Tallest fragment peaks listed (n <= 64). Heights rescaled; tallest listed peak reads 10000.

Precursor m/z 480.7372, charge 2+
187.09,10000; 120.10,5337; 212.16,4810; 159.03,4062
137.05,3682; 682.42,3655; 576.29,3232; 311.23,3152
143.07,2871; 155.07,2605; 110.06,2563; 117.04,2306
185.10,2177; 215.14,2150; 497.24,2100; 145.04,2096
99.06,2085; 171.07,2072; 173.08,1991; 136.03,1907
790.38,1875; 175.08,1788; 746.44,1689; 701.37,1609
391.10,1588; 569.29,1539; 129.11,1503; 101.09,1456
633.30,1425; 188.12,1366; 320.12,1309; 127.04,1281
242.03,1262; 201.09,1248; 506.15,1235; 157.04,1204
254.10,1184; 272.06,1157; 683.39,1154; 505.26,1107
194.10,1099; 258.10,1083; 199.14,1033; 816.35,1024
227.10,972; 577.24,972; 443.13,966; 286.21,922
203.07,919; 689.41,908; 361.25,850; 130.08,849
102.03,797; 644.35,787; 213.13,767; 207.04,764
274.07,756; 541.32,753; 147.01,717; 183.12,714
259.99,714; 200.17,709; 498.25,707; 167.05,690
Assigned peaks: 117.04 (a2) | 120.10 (imm F) | 127.04 (b2-H2O) | 137.05 (y1-H2O) | 145.04 (b2) | 155.07 (y1) | 159.03 (imm W) | 194.10 (y2-H2O) | 212.16 (y2) | 242.03 (b3-H2O) | 259.99 (b3) | 311.23 (y3) | 497.24 (y4) | 498.25 (y4 isotope) | 644.35 (y5) | 701.37 (y6) | 816.35 (y7)
Putative IDs:
1. GSDGFWVGK(+8), probability 99%
Mods: a heavy SILAC label on K9; Calculated monoisotopic mass: 959.4592 Da; Error: +0.6 ppm; Bond coverage: 7 of 8; Protein: Ubiquitin carboxyl-terminal hydrolase 48 (USP48, Q86UV5); Organism: Homo sapiens; Precursor neutral mass: 959.460 Da; Stretches of unproven order: G1-S2

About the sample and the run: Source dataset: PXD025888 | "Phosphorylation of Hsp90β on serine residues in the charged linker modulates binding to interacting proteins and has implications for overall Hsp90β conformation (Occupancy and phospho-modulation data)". Organism(s): Homo sapiens. Analysis was carried out on Orbitrap Fusion. Fragment m/z values are accurate only to about 0.5.